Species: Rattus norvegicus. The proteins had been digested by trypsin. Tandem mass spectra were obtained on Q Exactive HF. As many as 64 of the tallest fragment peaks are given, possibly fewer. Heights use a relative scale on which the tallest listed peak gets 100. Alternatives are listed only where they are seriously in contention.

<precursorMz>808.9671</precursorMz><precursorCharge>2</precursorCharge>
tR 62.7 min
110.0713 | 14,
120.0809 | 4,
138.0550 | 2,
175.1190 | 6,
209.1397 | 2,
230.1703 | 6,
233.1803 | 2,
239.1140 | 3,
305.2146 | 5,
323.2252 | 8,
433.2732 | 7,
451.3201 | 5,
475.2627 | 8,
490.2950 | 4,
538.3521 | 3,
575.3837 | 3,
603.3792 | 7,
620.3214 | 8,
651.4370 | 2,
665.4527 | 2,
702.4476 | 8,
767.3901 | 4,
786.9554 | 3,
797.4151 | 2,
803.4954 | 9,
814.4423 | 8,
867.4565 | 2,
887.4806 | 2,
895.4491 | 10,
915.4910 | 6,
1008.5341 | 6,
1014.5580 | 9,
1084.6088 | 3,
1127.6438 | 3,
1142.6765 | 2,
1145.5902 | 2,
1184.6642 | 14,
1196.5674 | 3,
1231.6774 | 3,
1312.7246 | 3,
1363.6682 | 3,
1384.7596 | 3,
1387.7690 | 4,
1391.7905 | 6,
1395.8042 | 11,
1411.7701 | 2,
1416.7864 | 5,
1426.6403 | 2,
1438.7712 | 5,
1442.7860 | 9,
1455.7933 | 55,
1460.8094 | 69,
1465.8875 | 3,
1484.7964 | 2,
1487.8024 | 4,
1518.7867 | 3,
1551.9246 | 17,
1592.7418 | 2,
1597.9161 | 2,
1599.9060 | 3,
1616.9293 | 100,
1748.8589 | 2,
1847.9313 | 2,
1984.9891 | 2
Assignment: (tmtpro)-QGIVTPIEAQTR, firm, 99%
Mods: a TMTpro tag on the N-terminus | Elemental formula: C64[13C]7H122N18[15N]2O22 | Monoisotopic mass: 1615.9218 Da | Explained intensity: 39% | Backbone bonds with an ion: 7 of 11 | Protein match: RNA-binding protein 10 (Rbm10, P70501) | Protein positions: 804-815 | Organism: Rattus norvegicus
Fragment annotation:
- y1, 175.12
- y4, 475.26
- y7, 814.44
- y8, 915.49
- y9, 1014.56
- y10, 1127.64
- y11, 1184.66
- b1, 433.27
- b2, 490.30
- b3, 603.38
- b4, 702.45
- b5, 803.50
- b8, 1142.68
- y7-NH3, 797.42
- a3, 575.38
- precursor, 1616.93
- tag ion, 305.21